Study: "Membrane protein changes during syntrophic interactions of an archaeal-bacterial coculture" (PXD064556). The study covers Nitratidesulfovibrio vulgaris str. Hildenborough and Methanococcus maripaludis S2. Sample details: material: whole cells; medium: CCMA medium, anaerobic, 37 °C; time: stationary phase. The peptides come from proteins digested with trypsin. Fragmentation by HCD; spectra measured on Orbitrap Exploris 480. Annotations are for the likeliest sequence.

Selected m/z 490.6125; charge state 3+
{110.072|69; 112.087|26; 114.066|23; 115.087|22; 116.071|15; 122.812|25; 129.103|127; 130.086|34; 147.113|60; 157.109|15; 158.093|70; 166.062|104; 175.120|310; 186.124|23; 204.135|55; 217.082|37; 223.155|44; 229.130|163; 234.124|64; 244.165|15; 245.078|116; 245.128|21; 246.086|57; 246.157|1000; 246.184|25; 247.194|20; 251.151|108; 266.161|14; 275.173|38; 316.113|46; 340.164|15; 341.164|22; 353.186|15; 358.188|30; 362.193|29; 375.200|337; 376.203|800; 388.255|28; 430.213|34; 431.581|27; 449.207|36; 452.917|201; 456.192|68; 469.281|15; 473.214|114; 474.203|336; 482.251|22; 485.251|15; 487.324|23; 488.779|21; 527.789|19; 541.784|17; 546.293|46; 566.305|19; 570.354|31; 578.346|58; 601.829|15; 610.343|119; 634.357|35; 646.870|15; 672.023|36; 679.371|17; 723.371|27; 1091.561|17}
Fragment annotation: 147.113 y1 +K | 204.135 y2 +G | 275.173 y3 +A | 388.255 y4 +I | 487.324 y5 +V | 244.165 y5²⁺ | 634.357 y6 +M[+15.9949] | 488.779 y9²⁺ +DKV | 1091.561 y10 +D | 546.293 y10²⁺ | 610.343 y11²⁺ +K | 452.917 y12³⁺ +H | 251.151 b2 +IH | 541.784 b9²⁺ | 129.103 y1-H2O | 130.086 y1-NH3 | 186.124 y2-H2O | 601.829 y11-NH3²⁺ | 223.155 a2 | 110.072 imm(H)
Proposed peptide: IHKDDKVM[+15.9949]VIAGK, high, 90%
Theoretical neutral mass: 1468.8072 Da
Backbone bonds with an ion: 10 of 12
Source protein: Large ribosomal subunit protein uL24 (rplX, Q72CG9)
Protein positions: 6-18
Measured neutral mass: 1468.816 Da